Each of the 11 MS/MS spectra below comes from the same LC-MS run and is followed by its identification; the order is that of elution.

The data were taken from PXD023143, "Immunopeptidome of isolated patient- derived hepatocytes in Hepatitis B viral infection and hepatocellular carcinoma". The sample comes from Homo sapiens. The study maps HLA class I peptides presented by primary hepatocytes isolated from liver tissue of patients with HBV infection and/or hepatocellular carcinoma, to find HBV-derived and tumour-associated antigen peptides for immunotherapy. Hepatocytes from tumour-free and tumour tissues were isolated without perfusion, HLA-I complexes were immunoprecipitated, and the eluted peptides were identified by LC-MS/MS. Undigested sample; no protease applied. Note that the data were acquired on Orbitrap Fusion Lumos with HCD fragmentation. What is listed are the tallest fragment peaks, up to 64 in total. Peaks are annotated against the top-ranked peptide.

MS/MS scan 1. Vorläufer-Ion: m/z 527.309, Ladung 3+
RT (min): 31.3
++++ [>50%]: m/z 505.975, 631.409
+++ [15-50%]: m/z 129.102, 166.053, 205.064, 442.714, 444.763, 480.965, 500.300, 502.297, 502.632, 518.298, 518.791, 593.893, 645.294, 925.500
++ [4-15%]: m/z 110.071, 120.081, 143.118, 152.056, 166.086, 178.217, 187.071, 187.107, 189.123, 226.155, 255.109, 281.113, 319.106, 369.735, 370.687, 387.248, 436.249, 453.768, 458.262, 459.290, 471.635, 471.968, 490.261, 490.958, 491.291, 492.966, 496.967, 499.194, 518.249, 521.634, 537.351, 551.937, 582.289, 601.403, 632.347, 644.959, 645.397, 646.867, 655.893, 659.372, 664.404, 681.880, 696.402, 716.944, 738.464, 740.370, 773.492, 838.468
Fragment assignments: [(189.123, "y2"), (601.403, "y6"), (738.464, "y7"), (369.735, "y7++"), (631.409, "y12++"), (459.290, "y13+++"), (716.944, "y14++"), (205.064, "b2"), (319.106, "b3"), (490.261, "b9++"), (646.867, "b12++"), (696.402, "b13++"), (255.109, "b3-CH4SO"), (505.975, "precursor-CH4SO+++"), (521.634, "precursor-NH3+++"), (110.071, "imm(H)")]
ID: M[+15.9949]GNPKVKAHGKKVLG
Conf.: firm, 99%

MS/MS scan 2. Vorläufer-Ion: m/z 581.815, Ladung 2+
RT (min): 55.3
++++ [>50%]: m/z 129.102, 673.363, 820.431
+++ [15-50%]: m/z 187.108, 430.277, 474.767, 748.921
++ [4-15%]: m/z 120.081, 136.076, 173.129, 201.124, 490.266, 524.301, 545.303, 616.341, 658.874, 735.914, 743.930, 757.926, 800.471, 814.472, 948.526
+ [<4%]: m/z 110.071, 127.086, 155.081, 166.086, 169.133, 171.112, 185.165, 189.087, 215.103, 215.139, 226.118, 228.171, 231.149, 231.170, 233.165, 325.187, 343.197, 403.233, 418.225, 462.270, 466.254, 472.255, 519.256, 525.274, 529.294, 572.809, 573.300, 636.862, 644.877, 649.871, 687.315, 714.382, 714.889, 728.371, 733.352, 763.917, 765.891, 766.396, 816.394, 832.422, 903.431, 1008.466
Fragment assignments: [(430.277, "y4"), (545.303, "y5"), (616.341, "y6"), (673.363, "y7"), (820.431, "y8"), (948.526, "y9"), (474.767, "y9++"), (524.301, "y10++"), (215.103, "b2"), (343.197, "b3"), (490.266, "b4"), (733.352, "b7"), (466.254, "y9-NH3++"), (325.187, "b3-H2O"), (472.255, "b4-H2O"), (187.108, "a2"), (462.270, "a4"), (572.809, "precursor-H2O++"), (573.300, "precursor-NH3++"), (228.171, "VK internal"), (120.081, "imm(F)")]
ID: DVKFGADARAL
Conf.: firm, 99%

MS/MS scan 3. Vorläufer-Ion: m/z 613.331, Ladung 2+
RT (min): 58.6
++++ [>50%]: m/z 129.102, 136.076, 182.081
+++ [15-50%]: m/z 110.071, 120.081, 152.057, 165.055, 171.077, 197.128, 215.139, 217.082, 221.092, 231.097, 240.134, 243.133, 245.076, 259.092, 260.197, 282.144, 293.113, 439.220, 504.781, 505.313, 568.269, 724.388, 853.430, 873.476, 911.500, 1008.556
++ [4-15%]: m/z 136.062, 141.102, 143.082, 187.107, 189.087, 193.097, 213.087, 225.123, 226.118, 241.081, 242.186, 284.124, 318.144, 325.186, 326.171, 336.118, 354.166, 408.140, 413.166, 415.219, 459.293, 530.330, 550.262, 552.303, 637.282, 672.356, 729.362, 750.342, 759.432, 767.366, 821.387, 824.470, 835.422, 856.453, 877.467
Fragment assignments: [(260.197, "y2"), (459.293, "y4"), (530.330, "y5"), (759.432, "y7"), (873.476, "y8"), (225.123, "b2"), (282.144, "b3"), (568.269, "b6"), (767.366, "b8"), (242.186, "y2-H2O"), (856.453, "y8-NH3"), (550.262, "b6-H2O"), (750.342, "b8-NH3"), (821.387, "b9-NH3"), (197.128, "a2")]
ID: [-17.0265]-QIGANTQAAQKL
Conf.: firm, 99%

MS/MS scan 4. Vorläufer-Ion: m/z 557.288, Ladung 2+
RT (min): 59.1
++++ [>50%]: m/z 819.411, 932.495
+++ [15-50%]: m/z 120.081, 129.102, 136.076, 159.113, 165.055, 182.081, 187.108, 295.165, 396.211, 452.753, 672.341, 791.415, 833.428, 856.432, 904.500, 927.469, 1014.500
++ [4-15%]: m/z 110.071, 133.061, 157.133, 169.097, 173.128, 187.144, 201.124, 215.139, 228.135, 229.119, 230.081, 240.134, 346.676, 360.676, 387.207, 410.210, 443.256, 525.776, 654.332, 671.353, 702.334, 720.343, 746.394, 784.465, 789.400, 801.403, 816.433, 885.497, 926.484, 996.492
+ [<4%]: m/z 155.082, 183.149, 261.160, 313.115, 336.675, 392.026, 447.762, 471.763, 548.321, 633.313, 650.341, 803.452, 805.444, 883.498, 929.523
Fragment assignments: [(182.081, "y1"), (295.165, "y2"), (856.432, "y7"), (927.469, "y8"), (1014.500, "y9"), (187.108, "b2"), (672.341, "b7"), (336.675, "b7++"), (819.411, "b8"), (410.210, "b8++"), (932.495, "b9"), (996.492, "y9-H2O"), (169.097, "b2-H2O"), (240.134, "b3-H2O"), (654.332, "b7-H2O"), (801.403, "b8-H2O"), (159.113, "a2"), (791.415, "a8"), (904.500, "a9"), (261.160, "FL internal"), (120.081, "imm(F)"), (136.076, "imm(Y)")]
ID: VSAGRNSFLY
Conf.: firm, 99%

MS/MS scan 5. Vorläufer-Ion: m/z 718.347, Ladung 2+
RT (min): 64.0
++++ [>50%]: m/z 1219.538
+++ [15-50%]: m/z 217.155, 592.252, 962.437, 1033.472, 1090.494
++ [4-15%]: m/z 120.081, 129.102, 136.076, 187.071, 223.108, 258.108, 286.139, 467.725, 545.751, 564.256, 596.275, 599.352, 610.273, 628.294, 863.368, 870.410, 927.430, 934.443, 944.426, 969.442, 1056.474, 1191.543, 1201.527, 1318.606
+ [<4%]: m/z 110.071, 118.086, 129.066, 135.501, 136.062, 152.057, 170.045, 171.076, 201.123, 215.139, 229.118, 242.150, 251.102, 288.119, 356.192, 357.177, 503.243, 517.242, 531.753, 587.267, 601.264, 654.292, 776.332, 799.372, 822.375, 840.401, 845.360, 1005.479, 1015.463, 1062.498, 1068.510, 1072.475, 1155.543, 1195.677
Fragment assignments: [(118.086, "y1"), (217.155, "y2"), (251.102, "b2"), (592.252, "b5"), (776.332, "b7"), (863.368, "b8"), (962.437, "b9"), (1033.472, "b10"), (517.242, "b10++"), (1090.494, "b11"), (545.751, "b11++"), (1219.538, "b12"), (610.273, "b12++"), (1318.606, "b13"), (845.360, "b8-H2O"), (944.426, "b9-H2O"), (1015.463, "b10-H2O"), (1072.475, "b11-H2O"), (1201.527, "b12-H2O"), (601.264, "b12-H2O++"), (223.108, "a2"), (564.256, "a5"), (934.443, "a9"), (1005.479, "a10"), (1062.498, "a11"), (1191.543, "a12"), (129.066, "AG internal"), (187.071, "GE internal"), (201.123, "EV-CO internal"), (229.118, "EV internal"), (258.108, "AGE internal"), (286.139, "GEV internal"), (357.177, "VAGE internal"), (110.071, "imm(H)"), (120.081, "imm(F)"), (136.076, "imm(Y)")]
ID: YSFGHPSSVAGEVV
Conf.: firm, 99%

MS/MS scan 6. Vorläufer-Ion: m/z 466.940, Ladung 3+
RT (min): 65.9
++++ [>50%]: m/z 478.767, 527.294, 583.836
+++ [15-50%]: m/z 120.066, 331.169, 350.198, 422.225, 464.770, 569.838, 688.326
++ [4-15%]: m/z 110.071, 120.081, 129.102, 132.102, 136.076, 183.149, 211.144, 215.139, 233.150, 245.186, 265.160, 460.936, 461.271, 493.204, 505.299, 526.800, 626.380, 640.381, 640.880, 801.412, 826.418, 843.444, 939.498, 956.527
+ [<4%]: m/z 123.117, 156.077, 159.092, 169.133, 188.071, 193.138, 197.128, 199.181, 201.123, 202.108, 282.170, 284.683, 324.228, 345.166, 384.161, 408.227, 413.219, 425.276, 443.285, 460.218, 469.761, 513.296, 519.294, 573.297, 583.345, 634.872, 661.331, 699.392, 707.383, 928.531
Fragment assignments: [(120.066, "y1"), (233.150, "y2"), (443.285, "y4"), (699.392, "b6"), (350.198, "b6++"), (843.444, "b8"), (422.225, "b8++"), (956.527, "b9"), (478.767, "b9++"), (527.294, "b10++"), (583.836, "b11++"), (640.381, "b12++"), (215.139, "y2-H2O"), (425.276, "y4-H2O"), (826.418, "b8-NH3"), (413.219, "b8-H2O++"), (939.498, "b9-NH3"), (469.761, "b9-H2O++"), (928.531, "a9"), (460.936, "precursor-H2O+++"), (183.149, "IP-CO internal"), (211.144, "IP internal"), (324.228, "IPL internal"), (461.271, "precursor-H2O+++ iso1"), (640.880, "b12++ iso1")]
ID: RRTAVDSGIPLLT
Conf.: firm, 99%

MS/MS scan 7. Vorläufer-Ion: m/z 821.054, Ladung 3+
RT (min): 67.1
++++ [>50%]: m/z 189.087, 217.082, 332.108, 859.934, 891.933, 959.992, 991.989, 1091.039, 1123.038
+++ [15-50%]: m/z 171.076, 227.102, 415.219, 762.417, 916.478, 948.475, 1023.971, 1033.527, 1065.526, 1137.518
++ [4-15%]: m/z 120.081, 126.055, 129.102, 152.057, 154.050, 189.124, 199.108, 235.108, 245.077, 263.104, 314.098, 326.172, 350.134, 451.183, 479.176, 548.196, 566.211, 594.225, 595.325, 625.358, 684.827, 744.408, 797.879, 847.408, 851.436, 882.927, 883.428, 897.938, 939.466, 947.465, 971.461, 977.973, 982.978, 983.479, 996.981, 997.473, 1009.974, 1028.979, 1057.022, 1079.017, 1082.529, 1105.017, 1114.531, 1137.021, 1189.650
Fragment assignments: [(189.124, "y2"), (415.219, "y4"), (625.358, "y6"), (762.417, "y7"), (1189.650, "y10"), (595.325, "y10++"), (891.933, "y15++"), (948.475, "y16++"), (991.989, "y17++"), (1065.526, "y18++"), (1123.038, "y19++"), (217.082, "b2"), (332.108, "b3"), (479.176, "b4"), (566.211, "b5"), (1023.971, "b17++"), (1137.021, "b19++"), (744.408, "y7-H2O"), (859.934, "y15-CH4SO++"), (882.927, "y15-H2O++"), (883.428, "y15-NH3++"), (916.478, "y16-CH4SO++"), (939.466, "y16-H2O++"), (959.992, "y17-CH4SO++"), (982.978, "y17-H2O++"), (983.479, "y17-NH3++"), (1033.527, "y18-CH4SO++"), (1057.022, "y18-NH3++"), (1091.039, "y19-CH4SO++"), (1114.531, "y19-NH3++"), (314.098, "b3-H2O"), (548.196, "b5-H2O"), (189.087, "a2"), (451.183, "a4"), (199.108, "PE-CO internal"), (227.102, "PE internal"), (235.108, "FS internal"), (245.077, "ED internal"), (263.104, "DF internal"), (326.172, "PEV internal"), (350.134, "DFS internal"), (594.225, "PAYM[+15.9949]D internal"), (120.081, "imm(F)"), (1137.518, "b19++ iso1")]
ID: SEDFSLPAYM[+15.9949]DRRDHPLPEVA
Conf.: firm, 99%

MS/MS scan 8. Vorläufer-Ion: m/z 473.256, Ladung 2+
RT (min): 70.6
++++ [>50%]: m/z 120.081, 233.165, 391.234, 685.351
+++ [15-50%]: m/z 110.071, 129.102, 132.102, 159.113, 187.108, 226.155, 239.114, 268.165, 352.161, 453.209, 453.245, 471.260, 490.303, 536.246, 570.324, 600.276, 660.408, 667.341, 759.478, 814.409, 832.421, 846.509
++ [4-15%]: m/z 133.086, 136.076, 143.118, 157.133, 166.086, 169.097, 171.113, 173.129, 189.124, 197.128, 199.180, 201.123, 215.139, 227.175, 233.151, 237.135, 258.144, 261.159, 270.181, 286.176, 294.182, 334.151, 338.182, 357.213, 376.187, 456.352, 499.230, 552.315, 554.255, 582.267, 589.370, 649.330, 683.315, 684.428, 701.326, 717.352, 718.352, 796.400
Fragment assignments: [(132.102, "y1"), (233.151, "y2"), (471.260, "y4"), (570.324, "y5"), (685.351, "y6"), (832.421, "y7"), (261.159, "b2"), (376.187, "b3"), (814.409, "b7"), (215.139, "y2-H2O"), (453.245, "y4-H2O"), (552.315, "y5-H2O"), (667.341, "y6-H2O"), (796.400, "b7-H2O"), (233.165, "a2"), (237.135, "VH internal"), (239.114, "HT internal"), (338.182, "VHT internal"), (352.161, "DVH internal"), (453.209, "DVHT internal"), (499.230, "FDVH internal"), (110.071, "imm(H)"), (120.081, "imm(F)")]
ID: LFDVHTTL
Conf.: firm, 99%

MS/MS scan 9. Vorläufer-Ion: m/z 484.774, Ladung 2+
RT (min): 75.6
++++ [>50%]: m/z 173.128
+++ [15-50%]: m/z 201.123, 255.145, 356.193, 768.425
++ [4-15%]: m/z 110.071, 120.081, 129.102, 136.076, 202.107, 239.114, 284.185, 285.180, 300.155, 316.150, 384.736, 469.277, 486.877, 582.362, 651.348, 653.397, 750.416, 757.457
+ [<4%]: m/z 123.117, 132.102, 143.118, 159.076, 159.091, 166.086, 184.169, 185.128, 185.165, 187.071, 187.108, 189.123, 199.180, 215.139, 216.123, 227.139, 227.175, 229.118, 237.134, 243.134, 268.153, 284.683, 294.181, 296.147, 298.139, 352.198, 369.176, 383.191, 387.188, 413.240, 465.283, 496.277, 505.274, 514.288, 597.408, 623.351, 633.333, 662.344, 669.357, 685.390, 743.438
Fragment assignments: [(255.145, "y2"), (356.193, "y3"), (469.277, "y4"), (582.362, "y5"), (653.397, "y6"), (768.425, "y7"), (201.123, "b2"), (316.150, "b3"), (387.188, "b4"), (237.134, "y2-H2O"), (750.416, "y7-H2O"), (298.139, "b3-H2O"), (369.176, "b4-H2O"), (173.128, "a2"), (159.076, "DA-CO internal"), (185.128, "AL internal"), (187.071, "DA internal"), (199.180, "LI-CO internal"), (215.139, "IT internal"), (227.175, "LI internal"), (229.118, "LD internal"), (239.114, "TH internal"), (300.155, "LDA internal"), (352.198, "ITH internal"), (413.240, "LDAL internal"), (465.283, "LITH internal"), (110.071, "imm(H)")]
ID: SLDALITHV
Conf.: firm, 99%

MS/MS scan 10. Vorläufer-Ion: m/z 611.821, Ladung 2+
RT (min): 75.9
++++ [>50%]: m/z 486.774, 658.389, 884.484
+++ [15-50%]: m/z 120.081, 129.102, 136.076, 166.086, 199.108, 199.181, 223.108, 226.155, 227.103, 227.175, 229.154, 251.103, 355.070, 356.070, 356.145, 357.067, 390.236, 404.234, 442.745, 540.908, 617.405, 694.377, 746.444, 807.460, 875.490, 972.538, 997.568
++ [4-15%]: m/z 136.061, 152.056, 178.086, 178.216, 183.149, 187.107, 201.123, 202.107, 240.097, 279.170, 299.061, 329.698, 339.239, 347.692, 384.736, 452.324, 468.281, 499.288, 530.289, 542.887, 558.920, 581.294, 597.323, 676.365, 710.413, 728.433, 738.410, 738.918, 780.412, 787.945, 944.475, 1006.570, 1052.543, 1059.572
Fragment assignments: [(166.086, "y1"), (279.170, "y2"), (617.405, "y5"), (746.444, "y6"), (875.490, "y7"), (972.538, "y8"), (486.774, "y8++"), (1059.572, "y9"), (530.289, "y9++"), (251.103, "b2"), (944.475, "b8"), (728.433, "y6-H2O"), (223.108, "a2"), (339.239, "PKI internal"), (356.145, "PEE internal"), (452.324, "PKIL internal"), (468.281, "EPKI internal"), (581.294, "PEEPK internal"), (694.377, "PEEPKI internal"), (120.081, "imm(F)"), (136.076, "imm(Y)")]
ID: YSPEEPKILF
Conf.: firm, 99%

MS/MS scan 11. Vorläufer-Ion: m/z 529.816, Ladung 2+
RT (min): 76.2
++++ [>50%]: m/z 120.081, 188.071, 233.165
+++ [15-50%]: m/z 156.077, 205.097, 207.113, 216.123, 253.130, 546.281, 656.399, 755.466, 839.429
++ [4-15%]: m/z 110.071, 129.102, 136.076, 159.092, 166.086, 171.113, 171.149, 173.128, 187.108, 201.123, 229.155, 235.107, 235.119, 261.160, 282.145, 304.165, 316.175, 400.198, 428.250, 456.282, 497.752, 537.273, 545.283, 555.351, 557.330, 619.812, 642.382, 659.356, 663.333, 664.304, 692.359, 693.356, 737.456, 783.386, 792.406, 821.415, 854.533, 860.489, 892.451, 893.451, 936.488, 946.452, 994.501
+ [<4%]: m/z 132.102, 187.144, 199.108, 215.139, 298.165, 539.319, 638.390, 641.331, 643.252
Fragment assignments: [(205.097, "y1"), (304.165, "y2"), (860.489, "y7"), (456.282, "b4"), (555.351, "b5"), (642.382, "b6"), (755.466, "b7"), (854.533, "b8"), (737.456, "b7-H2O"), (171.149, "a2"), (159.092, "imm(W)")]
ID: VVKEVSLVW
Conf.: good, 90%
Another precursor seems to contribute: FLSFPTTKTYFPH (3+), giving y1 156.077, y2 253.130, b2 261.160, y3 400.198, y5 664.304, b6 693.356, y6 792.406, y7 893.451, y8 994.501